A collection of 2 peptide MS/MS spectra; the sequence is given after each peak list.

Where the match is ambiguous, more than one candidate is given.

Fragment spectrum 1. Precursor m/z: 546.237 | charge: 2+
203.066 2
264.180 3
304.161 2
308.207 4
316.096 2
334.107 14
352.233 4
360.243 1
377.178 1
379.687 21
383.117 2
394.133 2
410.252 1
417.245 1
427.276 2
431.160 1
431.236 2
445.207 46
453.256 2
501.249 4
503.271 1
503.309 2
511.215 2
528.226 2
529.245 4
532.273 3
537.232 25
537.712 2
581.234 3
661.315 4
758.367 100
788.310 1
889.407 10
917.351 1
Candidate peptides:
- SDMPEDLER, probability 99%
Monoisotopic mass: 1090.4601 Da
Peak assignments: 203.066 is b2; 304.161 is y2; 316.096 is b3-18; 334.107 is b3; 379.687 is y6^2+; 417.245 is y3; 431.160 is b4; 445.207 is y7^2+; 532.273 is y4; 537.232 is p-18^2+; 661.315 is y5; 758.367 is y6; 788.310 is b7; 889.407 is y7; 917.351 is b8

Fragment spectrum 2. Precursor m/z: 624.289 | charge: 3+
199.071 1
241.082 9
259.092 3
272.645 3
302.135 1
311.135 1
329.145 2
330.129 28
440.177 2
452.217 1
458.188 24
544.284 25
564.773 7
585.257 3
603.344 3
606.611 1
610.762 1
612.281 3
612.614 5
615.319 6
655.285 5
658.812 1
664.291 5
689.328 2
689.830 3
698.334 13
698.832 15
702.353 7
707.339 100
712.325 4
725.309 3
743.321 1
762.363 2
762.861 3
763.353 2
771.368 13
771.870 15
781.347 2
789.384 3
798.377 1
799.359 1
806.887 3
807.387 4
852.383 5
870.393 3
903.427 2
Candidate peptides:
- [Acetyl]-SEAQPSTPQNSSAPQGSR, probability 99%
Monoisotopic mass: 1869.8453 Da
Peak assignments: 241.082 is b2-18; 259.092 is b2; 272.645 is y5^2+; 302.135 is a3; 311.135 is internal-EAQ-18; 329.145 is internal-EAQ; 330.129 is b3; 440.177 is b4-18; 452.217 is y9^2+; 458.188 is b4; 544.284 is y5; 564.773 is y11^2+; 615.319 is y6; 658.812 is y13^2+; 698.334 is y14-18^2+; 698.832 is y14-17^2+; 702.353 is y7; 707.339 is y14^2+; 725.309 is b7-18; 743.321 is b7; 762.363 is y15-18^2+; 762.861 is y15-17^2+; 771.368 is y15^2+; 771.870 is y15^2+ iso1; 789.384 is y8; 798.377 is y16-17^2+; 806.887 is y16^2+; 807.387 is y16^2+ iso1; 903.427 is y9

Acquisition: Sample details: organism: Acanthamoeba castellanii; extract: acid-extracted histones. Digestion was done with trypsin. Spectra were acquired by CID fragmentation; the instrument was Orbitrap Fusion Lumos.